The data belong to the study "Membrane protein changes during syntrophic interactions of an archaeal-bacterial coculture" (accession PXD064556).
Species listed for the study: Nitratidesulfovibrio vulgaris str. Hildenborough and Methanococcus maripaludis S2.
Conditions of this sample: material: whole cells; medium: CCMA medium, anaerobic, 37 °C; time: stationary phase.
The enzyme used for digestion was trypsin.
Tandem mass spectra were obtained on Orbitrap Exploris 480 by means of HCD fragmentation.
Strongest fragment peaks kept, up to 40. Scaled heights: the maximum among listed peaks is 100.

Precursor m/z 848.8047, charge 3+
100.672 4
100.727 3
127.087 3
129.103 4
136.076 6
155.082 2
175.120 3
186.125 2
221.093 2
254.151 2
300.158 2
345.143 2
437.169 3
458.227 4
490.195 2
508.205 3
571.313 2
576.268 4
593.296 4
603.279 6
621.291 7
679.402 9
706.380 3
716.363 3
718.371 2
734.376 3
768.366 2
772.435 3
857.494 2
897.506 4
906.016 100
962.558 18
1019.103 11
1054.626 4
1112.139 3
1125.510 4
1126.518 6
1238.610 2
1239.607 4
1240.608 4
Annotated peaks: 136.08 immonium Y | 175.12 y1 | 221.09 b2 | 300.16 DAL internal | 345.14 GTDA internal | 437.17 b4 | 490.20 b5-H2O | 508.21 b5 | 593.30 a6 | 603.28 b6-H2O | 621.29 b6 | 679.40 y13 2+ | 706.38 a7 | 716.36 b7-H2O | 734.38 b7 | 772.44 y15 2+ | 857.49 y17 2+ | 897.51 y18-NH3 2+ | 906.02 y18 2+ | 962.56 y19 2+ | 1019.10 y20 2+ | 1054.63 y21 2+ | 1112.14 y22 2+
Possible identities: {"YGTDALIPAVADASGSQVITVALRR": "90%"}
Modified residues: none | Molecular formula: C111H186N32O36 | Calculated monoisotopic mass: 2543.3708 Da | Precursor mass error: +8.5 ppm | Explained intensity: 79% | Cleavages seen: 10 of 24 | Source protein: Thiazole synthase (thiG, Q72AA3) | Neutral mass: 2543.392 Da | Stretches of unproven order: Y1-G2, A9-V10, A11-D12, A13-R24